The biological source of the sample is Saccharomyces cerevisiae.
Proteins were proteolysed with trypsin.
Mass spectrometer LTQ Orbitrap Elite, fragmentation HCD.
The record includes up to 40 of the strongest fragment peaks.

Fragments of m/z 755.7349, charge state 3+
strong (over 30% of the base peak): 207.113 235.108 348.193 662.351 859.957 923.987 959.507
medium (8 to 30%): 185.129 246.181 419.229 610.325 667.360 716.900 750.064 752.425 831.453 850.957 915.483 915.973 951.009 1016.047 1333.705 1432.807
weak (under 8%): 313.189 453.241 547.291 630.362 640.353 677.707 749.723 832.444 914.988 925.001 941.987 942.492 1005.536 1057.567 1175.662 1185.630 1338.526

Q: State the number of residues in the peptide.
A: 23 residues long.

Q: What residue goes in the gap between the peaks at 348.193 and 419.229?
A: Delta = 71.036; match: alanine (A) (residue mass 71.037).

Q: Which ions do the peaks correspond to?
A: 185.129 -> LA internal | 207.113 -> a2 | 235.108 -> b2 | 246.181 -> y2 | 313.189 -> LAQ internal | 348.193 -> b3 | 419.229 -> b4 | 547.291 -> b5 | 662.351 -> y6 | 667.360 -> y13 2+ | 716.900 -> y14 2+ | 749.723 -> parent-H2O 3+ | 750.064 -> parent-NH3 3+ | 831.453 -> y17 2+ | 850.957 -> b18 2+ | 859.957 -> y18 2+ | 914.988 -> y19-H2O 2+ | 915.483 -> y19-NH3 2+ | 923.987 -> y19 2+ | 959.507 -> y20 2+ | 1005.536 -> y9 | 1016.047 -> y21 2+ | 1333.705 -> y13

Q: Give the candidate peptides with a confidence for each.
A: SFLAQGGTAVGTGLNTKPGFDVK
Reliability: 99%

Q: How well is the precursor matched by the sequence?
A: Error +1.2 ppm vs. calculated m/z 755.7340.

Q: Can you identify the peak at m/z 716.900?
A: Assignment for m/z 716.900: y14 2+, i.e. the last 14 residues (VGTGLNTKPGFDVK), charge 2+.

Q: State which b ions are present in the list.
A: b2, b3, b4, b5 and b18.